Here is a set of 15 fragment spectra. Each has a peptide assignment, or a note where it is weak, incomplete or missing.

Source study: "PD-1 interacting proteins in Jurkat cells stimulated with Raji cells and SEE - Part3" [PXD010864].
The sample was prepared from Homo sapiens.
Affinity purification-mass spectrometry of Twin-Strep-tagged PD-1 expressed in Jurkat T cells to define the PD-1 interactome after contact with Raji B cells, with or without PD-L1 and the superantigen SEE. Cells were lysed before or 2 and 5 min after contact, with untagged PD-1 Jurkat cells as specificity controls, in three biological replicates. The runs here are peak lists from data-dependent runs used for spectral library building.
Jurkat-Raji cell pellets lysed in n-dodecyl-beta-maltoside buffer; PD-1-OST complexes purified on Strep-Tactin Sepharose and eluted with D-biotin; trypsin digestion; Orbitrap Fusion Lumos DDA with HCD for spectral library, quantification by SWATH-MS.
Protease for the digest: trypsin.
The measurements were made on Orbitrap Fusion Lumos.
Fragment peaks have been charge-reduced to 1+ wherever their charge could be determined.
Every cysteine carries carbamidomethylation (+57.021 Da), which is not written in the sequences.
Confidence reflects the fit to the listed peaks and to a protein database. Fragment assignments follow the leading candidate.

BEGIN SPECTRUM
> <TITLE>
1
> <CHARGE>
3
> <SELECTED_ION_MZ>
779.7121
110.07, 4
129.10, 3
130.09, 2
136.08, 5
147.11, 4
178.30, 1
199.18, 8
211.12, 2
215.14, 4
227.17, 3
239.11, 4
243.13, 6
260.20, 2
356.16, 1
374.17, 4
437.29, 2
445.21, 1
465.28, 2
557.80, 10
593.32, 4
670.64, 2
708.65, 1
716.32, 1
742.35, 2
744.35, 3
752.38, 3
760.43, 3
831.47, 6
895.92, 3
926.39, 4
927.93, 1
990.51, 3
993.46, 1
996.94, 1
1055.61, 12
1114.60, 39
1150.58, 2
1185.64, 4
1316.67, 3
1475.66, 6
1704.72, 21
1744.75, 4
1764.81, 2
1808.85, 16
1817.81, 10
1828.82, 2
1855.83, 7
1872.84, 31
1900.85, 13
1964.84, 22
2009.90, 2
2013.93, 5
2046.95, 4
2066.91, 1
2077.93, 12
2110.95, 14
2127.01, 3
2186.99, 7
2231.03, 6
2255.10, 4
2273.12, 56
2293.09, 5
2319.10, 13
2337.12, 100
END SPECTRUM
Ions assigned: imm H at 110.07 | y1-18 at 129.10 | y1-17 at 130.09 | y1 at 147.11 | a2 at 199.18 | b2 at 227.17 | y2 at 260.20 | a4 at 437.29 | b4 at 465.28 | y17^3+ at 670.64 | y16-18^2+ at 927.93 | y17-17^2+ at 996.94 | b13 at 1475.66 | b15 at 1704.72 | y16-64 at 1808.85 | b16 at 1817.81 | y16-17 at 1855.83 | y16 at 1872.84 | b17-64 at 1900.85 | b17 at 1964.84 | y17 at 2009.90 | b18-64 at 2013.93 | y18-64 at 2046.95 | b18 at 2077.93 | y18 at 2110.95 | b19-64 at 2127.01 | precursor at 2337.12
Likeliest peptide: IITHPNFNGNTLDNDIM[Oxidation]LIK with a calcium ion in place of two protons (+37.947 Da) (unlocalised)
Confidence in the match: tentative

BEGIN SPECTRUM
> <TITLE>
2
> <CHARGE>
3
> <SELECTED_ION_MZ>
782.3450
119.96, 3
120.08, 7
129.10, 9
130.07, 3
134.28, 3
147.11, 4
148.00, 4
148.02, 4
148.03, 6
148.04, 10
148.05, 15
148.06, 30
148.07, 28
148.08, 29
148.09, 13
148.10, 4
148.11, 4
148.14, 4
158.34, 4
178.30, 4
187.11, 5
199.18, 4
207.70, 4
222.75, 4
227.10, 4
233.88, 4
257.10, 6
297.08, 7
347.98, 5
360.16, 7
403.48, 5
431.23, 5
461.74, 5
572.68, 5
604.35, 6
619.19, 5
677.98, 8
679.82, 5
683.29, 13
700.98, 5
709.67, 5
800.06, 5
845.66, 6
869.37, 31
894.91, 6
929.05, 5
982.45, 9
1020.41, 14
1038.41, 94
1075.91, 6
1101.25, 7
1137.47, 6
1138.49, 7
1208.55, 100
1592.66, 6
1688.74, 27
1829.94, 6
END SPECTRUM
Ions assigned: imm F at 120.08 | y1-18 at 129.10 | y1 at 147.11 | int(PE) at 227.10 | y5 at 683.29 | y6 at 869.37 | y7 at 982.45 | b9-18 at 1020.41 | b9 at 1038.41 | b10 at 1137.47 | y9 at 1208.55 | y13 at 1688.74
Likeliest peptide: EGNQEVPFDVPELWYEDEK with a sodium ion in place of a proton (+21.982 Da) (unlocalised)
Confidence in the match: tentative

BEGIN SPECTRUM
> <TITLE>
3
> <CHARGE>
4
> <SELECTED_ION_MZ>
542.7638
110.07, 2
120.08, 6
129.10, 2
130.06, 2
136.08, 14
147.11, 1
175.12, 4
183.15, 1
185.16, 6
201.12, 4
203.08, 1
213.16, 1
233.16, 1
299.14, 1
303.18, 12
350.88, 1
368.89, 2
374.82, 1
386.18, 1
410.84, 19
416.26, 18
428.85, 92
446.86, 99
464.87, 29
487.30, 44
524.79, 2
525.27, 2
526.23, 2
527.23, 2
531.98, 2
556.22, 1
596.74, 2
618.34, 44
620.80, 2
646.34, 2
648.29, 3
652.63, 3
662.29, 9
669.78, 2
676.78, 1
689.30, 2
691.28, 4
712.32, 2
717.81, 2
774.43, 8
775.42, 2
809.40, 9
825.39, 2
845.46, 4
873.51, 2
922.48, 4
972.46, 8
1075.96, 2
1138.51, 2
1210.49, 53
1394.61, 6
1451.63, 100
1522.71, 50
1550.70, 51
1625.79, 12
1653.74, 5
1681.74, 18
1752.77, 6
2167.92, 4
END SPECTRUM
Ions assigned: y1 at 175.12 | a2 at 185.16 | int(MA) at 203.08 | b2 at 213.16 | y2 at 303.18 | y3 at 416.26 | y4 at 487.30 | y5 at 618.34 | y7 at 774.43 | y8 at 845.46 | b11 at 1210.49 | b13 at 1394.61 | b14 at 1451.63 | a15 at 1522.71 | b15 at 1550.70 | a16 at 1653.74 | b16 at 1681.74 | b17 at 1752.77
Likeliest peptide: VIESTQDLGNDLAGVMALQR, carrying a calcium ion in place of two protons (+37.947 Da) at an undetermined site
Confidence in the match: fairly confident

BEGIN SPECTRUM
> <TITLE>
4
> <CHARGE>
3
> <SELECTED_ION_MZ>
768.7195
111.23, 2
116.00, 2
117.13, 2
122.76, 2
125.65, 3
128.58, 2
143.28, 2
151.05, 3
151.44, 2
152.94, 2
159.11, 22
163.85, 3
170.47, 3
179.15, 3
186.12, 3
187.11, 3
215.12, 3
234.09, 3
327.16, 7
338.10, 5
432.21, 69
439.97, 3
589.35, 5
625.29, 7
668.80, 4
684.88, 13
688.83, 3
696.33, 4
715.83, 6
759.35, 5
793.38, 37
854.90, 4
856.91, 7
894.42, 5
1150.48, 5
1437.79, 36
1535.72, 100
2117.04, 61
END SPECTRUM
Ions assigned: a2 at 159.11 | b2 at 187.11 | int(QTP) at 327.16 | y5 at 625.29 | y6 at 696.33 | y7 at 793.38 | y17^2+ at 856.91 | y8 at 894.42 | y21 at 2117.04
Likeliest peptide: SVPVAHPGPPPASSQTPAPEHDK selected as M+1
Confidence in the match: fairly confident
Matched intensity: 34%

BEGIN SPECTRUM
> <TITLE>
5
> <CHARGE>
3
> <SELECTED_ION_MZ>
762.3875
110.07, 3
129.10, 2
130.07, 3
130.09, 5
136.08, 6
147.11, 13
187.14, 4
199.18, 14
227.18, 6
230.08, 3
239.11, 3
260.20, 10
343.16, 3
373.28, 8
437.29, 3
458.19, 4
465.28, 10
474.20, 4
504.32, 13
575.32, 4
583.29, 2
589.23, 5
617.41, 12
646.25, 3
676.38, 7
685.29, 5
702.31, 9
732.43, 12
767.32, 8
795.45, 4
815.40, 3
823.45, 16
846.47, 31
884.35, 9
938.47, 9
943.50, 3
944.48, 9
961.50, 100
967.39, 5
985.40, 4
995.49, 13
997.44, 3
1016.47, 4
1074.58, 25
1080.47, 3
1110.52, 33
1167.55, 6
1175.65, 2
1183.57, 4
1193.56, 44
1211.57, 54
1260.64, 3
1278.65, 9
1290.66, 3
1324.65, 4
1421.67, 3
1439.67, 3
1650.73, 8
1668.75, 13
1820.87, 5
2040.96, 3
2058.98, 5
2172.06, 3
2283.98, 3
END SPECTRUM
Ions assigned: y1-18 at 129.10 | y1-17 at 130.09 | y1 at 147.11 | y3^2+ at 187.14 | y2 at 260.20 | y3 at 373.28 | y8 at 846.47 | y10 at 1074.58 | a13 at 1183.57 | b13-18 at 1193.56 | b13 at 1211.57 | b15-18 at 1421.67 | b15 at 1439.67 | y22 at 2172.06
Likeliest peptide: IDDGCVVPGAGAVEVAMAEALIK
Confidence in the match: tentative

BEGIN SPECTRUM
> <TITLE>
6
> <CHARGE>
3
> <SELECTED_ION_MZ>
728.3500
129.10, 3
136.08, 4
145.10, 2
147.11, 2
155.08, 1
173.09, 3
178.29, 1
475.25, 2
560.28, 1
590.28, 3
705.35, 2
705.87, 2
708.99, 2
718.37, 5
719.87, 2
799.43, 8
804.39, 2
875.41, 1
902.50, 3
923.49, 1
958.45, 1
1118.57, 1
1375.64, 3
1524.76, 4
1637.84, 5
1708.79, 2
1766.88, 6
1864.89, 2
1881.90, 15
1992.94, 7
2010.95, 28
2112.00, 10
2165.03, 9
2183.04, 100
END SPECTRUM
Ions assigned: no assignments
Likeliest peptide: no reliable match

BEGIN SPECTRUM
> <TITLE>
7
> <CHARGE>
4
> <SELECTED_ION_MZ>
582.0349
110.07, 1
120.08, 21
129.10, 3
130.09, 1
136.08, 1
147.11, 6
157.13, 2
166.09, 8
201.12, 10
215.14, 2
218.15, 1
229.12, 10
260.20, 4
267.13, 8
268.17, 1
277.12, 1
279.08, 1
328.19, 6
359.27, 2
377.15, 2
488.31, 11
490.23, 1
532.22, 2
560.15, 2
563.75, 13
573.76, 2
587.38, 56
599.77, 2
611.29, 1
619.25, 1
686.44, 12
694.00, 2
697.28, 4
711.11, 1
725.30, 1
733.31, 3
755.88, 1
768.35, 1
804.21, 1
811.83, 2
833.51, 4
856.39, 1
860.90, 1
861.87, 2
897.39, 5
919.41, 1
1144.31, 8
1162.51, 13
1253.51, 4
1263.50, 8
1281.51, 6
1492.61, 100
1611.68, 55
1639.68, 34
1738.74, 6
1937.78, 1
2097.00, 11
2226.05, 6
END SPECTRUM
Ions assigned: imm F at 120.08 | y1-18 at 129.10 | y1-17 at 130.09 | y1 at 147.11 | a2 at 201.12 | int(LT) at 215.14 | b2 at 229.12 | y2 at 260.20 | int(VVE) at 328.19 | y3 at 359.27 | y4 at 488.31 | y5 at 587.38 | y6 at 686.44 | y7 at 833.51 | a11 at 1253.51 | b11-18 at 1263.50 | b11 at 1281.51 | b13 at 1492.61 | a14 at 1611.68 | b14 at 1639.68 | b15 at 1738.74 | y18 at 2097.00 | y19 at 2226.05
Likeliest peptide: VEEQEPELTSTPNFVVEVIK with a calcium ion in place of two protons (+37.947 Da); the site is not settled
Confidence in the match: fairly confident

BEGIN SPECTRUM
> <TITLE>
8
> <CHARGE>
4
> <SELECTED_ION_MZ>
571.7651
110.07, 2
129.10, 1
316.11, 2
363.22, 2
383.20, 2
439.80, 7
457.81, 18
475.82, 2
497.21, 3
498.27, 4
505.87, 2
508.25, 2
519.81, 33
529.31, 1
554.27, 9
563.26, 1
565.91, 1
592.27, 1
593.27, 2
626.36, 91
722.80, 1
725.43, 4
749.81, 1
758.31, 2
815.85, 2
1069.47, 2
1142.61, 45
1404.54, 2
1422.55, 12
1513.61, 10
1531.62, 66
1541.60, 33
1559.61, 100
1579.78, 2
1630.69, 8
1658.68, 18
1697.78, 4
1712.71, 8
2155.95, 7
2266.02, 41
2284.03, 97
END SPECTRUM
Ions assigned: imm H at 110.07 | y1-18 at 129.10 | int(EEG) at 316.11 | y6^2+ at 363.22 | int(PER) at 383.20 | b8^2+ at 497.21 | y4 at 529.31 | y5 at 626.36 | y6 at 725.43 | b19^2+ at 1069.47 | b13-18 at 1404.54 | b13 at 1422.55 | a14 at 1531.62 | b14-18 at 1541.60 | b14 at 1559.61 | a15 at 1630.69 | b15 at 1658.68 | precursor at 2284.03
Likeliest peptide: DRQLQAQDEEGGGHVPERPK with a calcium ion in place of two protons (+37.947 Da) (unlocalised)
Confidence in the match: tentative

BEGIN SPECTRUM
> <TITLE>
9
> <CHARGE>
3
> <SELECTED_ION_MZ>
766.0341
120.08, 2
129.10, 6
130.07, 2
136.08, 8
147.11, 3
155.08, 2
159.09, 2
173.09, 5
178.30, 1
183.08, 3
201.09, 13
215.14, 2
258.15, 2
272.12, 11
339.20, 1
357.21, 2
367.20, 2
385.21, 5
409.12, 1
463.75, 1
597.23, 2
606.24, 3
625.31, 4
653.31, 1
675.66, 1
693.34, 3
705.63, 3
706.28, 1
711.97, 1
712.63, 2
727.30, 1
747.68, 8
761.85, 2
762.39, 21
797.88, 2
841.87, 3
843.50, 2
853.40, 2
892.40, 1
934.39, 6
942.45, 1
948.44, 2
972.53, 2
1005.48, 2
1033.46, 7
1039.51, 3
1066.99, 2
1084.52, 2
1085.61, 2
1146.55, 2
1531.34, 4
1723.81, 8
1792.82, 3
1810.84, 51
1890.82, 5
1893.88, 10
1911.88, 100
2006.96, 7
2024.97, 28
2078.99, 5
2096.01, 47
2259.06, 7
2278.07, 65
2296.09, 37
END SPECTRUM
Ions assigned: y1-18 at 129.10 | y1 at 147.11 | a2 at 173.09 | b2-18 at 183.08 | b2 at 201.09 | int(LT) at 215.14 | y2-17 at 258.15 | b3 at 272.12 | a4 at 357.21 | b4-18 at 367.20 | b4 at 385.21 | y18^3+ at 675.66 | y14^2+ at 797.88 | y7 at 843.50 | y15-18^2+ at 853.40 | y8 at 972.53 | y19-18^2+ at 1039.51 | y9 at 1085.61 | y15 at 1723.81 | y16-18 at 1792.82 | y16 at 1810.84 | b18-18 at 1890.82 | y17-18 at 1893.88 | y17 at 1911.88 | y18-18 at 2006.96 | y18 at 2024.97 | y19-17 at 2078.99 | y19 at 2096.01 | precursor at 2296.09
Likeliest peptide: EAALTSEEVGADLEQVEVLQK and a calcium ion in place of two protons (+37.947 Da), position not fixed by the fragments
Confidence in the match: fairly confident

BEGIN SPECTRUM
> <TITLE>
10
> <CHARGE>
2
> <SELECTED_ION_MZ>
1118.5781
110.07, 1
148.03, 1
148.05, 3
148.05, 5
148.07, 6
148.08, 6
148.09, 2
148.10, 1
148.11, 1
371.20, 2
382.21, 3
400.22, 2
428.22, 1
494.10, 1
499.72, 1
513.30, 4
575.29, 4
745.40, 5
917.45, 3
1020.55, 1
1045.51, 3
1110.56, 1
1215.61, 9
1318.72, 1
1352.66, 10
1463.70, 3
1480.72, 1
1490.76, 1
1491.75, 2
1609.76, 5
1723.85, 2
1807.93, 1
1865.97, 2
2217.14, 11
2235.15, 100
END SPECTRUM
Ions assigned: imm H at 110.07 | y3 at 371.20 | b5-18 at 382.21 | b5 at 400.22 | y4 at 428.22 | b6 at 513.30 | y5 at 575.29 | y7 at 745.40 | y9 at 917.45 | b10 at 1020.55 | y10 at 1045.51 | y12 at 1215.61 | b13 at 1318.72 | y13 at 1352.66 | y14-17 at 1463.70 | y14 at 1480.72 | b15 at 1490.76 | y15 at 1609.76 | b18 at 1807.93 | precursor at 2235.15
Likeliest peptide: AAVSALLEQHGLQGDVAFGHSK selected as M+1
Confidence in the match: confident
Matched intensity: 78%

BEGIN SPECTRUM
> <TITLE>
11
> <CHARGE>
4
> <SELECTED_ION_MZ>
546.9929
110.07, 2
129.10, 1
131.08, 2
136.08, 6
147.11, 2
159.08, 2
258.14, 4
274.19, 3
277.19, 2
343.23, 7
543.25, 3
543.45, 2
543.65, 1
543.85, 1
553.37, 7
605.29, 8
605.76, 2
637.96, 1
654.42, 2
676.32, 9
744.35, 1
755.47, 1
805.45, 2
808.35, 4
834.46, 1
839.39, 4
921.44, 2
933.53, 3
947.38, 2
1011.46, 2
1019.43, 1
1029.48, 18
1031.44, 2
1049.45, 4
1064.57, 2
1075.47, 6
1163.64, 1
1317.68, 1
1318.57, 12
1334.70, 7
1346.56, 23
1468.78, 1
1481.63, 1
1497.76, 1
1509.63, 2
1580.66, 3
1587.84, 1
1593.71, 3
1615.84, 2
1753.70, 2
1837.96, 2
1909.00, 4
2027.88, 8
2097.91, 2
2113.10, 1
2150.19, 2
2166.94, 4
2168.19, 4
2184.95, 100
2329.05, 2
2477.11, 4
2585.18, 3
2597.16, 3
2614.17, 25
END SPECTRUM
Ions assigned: imm H at 110.07 | a2 at 131.08 | imm Y at 136.08 | b2 at 159.08 | y2 at 274.19 | y5 at 605.29 | y18^3+ at 637.96 | y6 at 676.32 | y7 at 839.39 | b19-18^2+ at 947.38 | a14 at 1318.57 | b14 at 1346.56 | a15 at 1481.63 | b15 at 1509.63 | b16 at 1580.66 | y20 at 2097.91 | precursor at 2184.95
Likeliest peptide: SADESGQALLAAGHYASDEVR with a calcium ion in place of two protons (+37.947 Da); the site is not settled
Confidence in the match: tentative

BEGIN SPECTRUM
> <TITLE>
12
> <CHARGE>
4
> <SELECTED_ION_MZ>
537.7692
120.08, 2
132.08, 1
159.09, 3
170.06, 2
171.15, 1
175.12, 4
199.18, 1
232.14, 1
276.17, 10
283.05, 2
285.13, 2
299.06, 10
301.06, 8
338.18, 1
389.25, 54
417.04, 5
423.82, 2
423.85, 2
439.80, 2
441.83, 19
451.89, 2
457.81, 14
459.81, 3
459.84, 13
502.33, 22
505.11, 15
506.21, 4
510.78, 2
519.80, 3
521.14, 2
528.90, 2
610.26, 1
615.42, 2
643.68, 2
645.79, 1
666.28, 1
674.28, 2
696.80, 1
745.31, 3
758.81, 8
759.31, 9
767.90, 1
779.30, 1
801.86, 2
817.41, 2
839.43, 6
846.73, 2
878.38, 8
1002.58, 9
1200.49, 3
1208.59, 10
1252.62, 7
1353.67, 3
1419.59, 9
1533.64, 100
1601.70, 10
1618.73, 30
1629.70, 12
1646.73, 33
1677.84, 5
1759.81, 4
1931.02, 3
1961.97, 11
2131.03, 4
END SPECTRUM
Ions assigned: imm F at 120.08 | imm W at 159.09 | y1 at 175.12 | y2 at 276.17 | int(FH) at 285.13 | y3 at 389.25 | y4 at 502.33 | b10^2+ at 610.26 | y5 at 615.42 | b11^2+ at 645.79 | b13-17^2+ at 758.81 | b13-17^2+ iso1 at 759.31 | y15^2+ at 839.43 | y11 at 1252.62 | y12 at 1353.67 | b12 at 1419.59 | b13 at 1533.64 | a14 at 1618.73 | b14-17 at 1629.70 | b14 at 1646.73 | y15 at 1677.84 | b15 at 1759.81 | y17 at 1961.97
Likeliest peptide: WFHPNITGVEAENLLLTR plus a calcium ion in place of two protons (+37.947 Da), site not determined
Confidence in the match: fairly confident

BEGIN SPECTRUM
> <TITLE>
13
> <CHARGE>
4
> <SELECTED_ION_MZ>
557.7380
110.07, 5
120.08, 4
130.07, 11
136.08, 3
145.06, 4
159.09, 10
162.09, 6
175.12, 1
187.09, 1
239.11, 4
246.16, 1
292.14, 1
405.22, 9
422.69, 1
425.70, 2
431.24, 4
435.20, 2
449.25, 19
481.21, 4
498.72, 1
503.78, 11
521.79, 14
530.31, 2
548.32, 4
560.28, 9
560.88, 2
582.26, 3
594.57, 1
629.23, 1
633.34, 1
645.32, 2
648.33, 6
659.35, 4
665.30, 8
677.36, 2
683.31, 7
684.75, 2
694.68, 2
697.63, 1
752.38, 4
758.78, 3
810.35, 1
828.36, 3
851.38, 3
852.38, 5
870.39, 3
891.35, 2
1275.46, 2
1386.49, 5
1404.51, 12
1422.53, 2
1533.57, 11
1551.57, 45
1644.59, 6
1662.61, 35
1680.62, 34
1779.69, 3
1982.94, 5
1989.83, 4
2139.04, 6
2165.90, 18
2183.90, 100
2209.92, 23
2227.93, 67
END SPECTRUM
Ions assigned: imm H at 110.07 | imm F at 120.08 | b2 at 239.11 | y7^2+ at 425.70 | b4-18 at 431.24 | b4 at 449.25 | y8-18^2+ at 481.21 | b5-18 at 530.31 | b5 at 548.32 | y13^3+ at 560.88 | y10-18^2+ at 629.23 | y5 at 648.33 | b6-18 at 659.35 | b6 at 677.36 | y17^3+ at 697.63 | y10 at 1275.46 | y11-18 at 1386.49 | y11 at 1404.51 | y12-18 at 1533.57 | y12 at 1551.57 | y13-18 at 1662.61 | y13 at 1680.62 | y14 at 1779.69 | y16 at 1989.83 | precursor at 2227.93
Likeliest peptide: HTPLVEFEEEESDKRESE, carrying a calcium ion in place of two protons (+37.947 Da) at an undetermined site
Confidence in the match: fairly confident

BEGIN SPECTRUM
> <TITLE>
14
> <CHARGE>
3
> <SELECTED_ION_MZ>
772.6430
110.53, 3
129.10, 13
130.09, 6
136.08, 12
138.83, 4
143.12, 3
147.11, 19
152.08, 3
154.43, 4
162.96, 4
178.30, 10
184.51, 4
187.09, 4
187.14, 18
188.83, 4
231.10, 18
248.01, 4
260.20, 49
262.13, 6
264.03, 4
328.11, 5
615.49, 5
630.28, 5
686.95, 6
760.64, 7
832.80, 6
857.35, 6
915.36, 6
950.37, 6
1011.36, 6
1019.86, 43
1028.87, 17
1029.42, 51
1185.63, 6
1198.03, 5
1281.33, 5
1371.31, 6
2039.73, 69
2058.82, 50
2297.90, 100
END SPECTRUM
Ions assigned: y1-18 at 129.10 | y1-17 at 130.09 | imm Y at 136.08 | y1 at 147.11 | a2 at 231.10 | y2 at 260.20 | b3-18 at 328.11 | y14^2+ at 857.35 | y16^2+ at 950.37 | y18^2+ at 1029.42
Likeliest peptide: EESAADWALYTYEDGSDDLK, carrying a calcium ion in place of two protons (+37.947 Da) at an undetermined site
Confidence in the match: tentative

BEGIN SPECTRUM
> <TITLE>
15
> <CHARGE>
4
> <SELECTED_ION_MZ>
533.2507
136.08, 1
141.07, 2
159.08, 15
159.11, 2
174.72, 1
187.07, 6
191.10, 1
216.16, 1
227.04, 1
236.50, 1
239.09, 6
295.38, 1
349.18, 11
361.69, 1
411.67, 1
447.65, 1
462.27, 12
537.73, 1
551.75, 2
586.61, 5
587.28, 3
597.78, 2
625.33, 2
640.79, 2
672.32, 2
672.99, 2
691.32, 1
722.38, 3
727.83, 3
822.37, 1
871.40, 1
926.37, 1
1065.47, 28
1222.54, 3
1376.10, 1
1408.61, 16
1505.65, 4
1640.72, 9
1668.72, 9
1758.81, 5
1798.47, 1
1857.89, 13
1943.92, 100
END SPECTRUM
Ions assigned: imm Y at 136.08 | a2 at 159.08 | b2 at 187.07 | y3 at 349.18 | y6^2+ at 361.69 | y4 at 462.27 | y9^2+ at 537.73 | y5 at 625.33 | y6 at 722.38 | b13 at 1408.61 | b14 at 1505.65 | a15 at 1640.72 | b15 at 1668.72 | y17 at 1943.92
Likeliest peptide: DASVAEAWLLGQEPYLSSR, carrying a calcium ion in place of two protons (+37.947 Da) at an undetermined site
Confidence in the match: tentative